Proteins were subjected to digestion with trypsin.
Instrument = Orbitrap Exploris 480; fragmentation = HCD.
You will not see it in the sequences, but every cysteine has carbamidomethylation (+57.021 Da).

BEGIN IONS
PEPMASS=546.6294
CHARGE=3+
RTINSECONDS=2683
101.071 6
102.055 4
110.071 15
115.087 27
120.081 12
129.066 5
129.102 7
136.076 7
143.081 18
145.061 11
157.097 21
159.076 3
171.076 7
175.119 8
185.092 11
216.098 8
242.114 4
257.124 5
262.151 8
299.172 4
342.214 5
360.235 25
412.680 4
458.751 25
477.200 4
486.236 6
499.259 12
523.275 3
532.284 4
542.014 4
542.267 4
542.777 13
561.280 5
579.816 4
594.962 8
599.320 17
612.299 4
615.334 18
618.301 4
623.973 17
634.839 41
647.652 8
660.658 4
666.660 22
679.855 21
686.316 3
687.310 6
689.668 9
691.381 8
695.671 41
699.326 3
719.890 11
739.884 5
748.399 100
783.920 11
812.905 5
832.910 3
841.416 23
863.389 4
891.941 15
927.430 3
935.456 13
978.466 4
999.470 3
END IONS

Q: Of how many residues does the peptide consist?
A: Its length is 16 residues.

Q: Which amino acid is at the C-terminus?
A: Arginine, written R.

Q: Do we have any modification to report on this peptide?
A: No, none.

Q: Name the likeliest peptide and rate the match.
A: AAGGLAIIGTERHESR - secure

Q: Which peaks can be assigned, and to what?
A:
int(AG-CO)	101.071
imm E	102.055
imm H	110.071
a2	115.087
int(AG)	129.066
b2	143.081
int(GT)	159.076
y1	175.119
b4	257.124
y2	262.151
int(AGGL)	299.172
y8²⁺	486.236
y9²⁺	542.777
y10²⁺	599.320
y11²⁺	634.839
y12²⁺	691.381
y13²⁺	719.890
y14-NH3²⁺	739.884
y14²⁺	748.399
y15²⁺	783.920